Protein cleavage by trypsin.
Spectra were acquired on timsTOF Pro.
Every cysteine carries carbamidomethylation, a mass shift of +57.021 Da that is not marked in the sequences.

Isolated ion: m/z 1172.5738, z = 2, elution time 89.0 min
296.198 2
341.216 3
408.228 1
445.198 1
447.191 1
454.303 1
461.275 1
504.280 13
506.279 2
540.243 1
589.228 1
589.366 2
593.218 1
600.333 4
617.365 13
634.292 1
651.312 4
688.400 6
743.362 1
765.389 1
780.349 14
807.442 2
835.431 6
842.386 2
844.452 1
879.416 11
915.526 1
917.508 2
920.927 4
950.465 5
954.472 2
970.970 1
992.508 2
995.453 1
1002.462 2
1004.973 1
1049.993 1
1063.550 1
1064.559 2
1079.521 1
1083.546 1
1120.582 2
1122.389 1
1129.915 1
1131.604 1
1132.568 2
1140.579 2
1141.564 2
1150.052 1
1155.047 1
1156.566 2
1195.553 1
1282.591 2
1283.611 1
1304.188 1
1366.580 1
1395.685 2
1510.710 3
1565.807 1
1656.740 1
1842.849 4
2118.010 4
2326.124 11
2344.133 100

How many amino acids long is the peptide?
20 residues in total.

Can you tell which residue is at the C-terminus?
Lysine [K].

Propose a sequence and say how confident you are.
LNIYIAM[+15.9949]DISDSIVEDQFNK
Match confidence: near certain

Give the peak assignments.
408.23	y3
651.31	y5
780.35	y6
879.42	y7
992.51	y8
1079.52	y9
1656.74	y14
920.93	y16++
1002.46	y17++
341.22	b3
504.28	b4
617.37	b5
688.40	b6
835.43	b7
950.47	b8
1063.55	b9
634.29	y5-NH3
1049.99	y18-H2O++
600.33	b5-NH3
1132.57	b10-H2O
589.37	a5
807.44	a7
2344.13	prec
447.19	int IAM[+15.9949]D
461.28	int IYIA

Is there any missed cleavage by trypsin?
None.

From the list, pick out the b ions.
b3, b4, b5, b6, b7, b8 and b9.

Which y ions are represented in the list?
y3, y5, y6, y7, y8, y9, y14, y16 and y17.

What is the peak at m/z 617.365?
m/z 617.365 is due to b5, that is, the first 5 residues (LNIYI), charge 1+.